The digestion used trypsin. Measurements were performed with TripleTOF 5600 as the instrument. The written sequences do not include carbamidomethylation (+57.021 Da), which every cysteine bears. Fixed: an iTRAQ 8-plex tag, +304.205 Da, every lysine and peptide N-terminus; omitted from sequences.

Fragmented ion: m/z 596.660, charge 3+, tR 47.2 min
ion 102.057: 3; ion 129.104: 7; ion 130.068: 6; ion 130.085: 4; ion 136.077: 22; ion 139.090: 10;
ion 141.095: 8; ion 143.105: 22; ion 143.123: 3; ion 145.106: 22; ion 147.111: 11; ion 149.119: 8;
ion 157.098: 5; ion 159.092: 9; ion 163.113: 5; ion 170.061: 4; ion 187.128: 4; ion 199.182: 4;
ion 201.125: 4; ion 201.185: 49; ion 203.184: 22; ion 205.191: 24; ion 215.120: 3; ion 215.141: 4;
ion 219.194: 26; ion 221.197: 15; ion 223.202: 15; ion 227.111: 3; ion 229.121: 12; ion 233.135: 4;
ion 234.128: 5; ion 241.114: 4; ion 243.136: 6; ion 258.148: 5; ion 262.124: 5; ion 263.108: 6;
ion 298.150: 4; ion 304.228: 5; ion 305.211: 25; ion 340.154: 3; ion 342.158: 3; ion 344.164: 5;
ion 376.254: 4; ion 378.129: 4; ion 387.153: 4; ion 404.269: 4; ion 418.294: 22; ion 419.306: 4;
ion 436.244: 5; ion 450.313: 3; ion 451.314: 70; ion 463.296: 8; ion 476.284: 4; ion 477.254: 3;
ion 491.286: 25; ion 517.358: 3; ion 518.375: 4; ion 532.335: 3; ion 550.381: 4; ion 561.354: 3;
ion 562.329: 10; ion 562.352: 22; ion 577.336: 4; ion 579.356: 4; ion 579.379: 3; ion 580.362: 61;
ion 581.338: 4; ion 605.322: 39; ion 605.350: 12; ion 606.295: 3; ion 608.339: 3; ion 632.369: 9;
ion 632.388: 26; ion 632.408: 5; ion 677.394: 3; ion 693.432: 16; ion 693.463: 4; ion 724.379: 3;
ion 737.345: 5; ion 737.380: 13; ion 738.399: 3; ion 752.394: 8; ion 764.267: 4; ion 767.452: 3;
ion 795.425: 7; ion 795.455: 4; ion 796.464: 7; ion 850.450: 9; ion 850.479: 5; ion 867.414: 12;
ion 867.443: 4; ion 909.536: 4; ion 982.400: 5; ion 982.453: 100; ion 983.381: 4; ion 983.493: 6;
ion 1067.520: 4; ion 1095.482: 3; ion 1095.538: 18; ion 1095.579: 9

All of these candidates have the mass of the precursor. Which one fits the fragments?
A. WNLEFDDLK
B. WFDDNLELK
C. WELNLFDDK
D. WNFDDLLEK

D
Matched fragment ions of the b and y series: 2 for A, 5 for B, 2 for C and 8 for D.

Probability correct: 0.99
Assignments: 159.092 imm. W, 305.211 tag ion, 378.129 internal-FDD, 451.314 y1, 463.296 a1, 491.286 b1, 562.352 y2-H2O, 577.336 a2, 580.362 y2, 605.322 b2, 693.432 y3, 752.394 b3, 867.443 b4, 982.453 b5, 1095.538 b6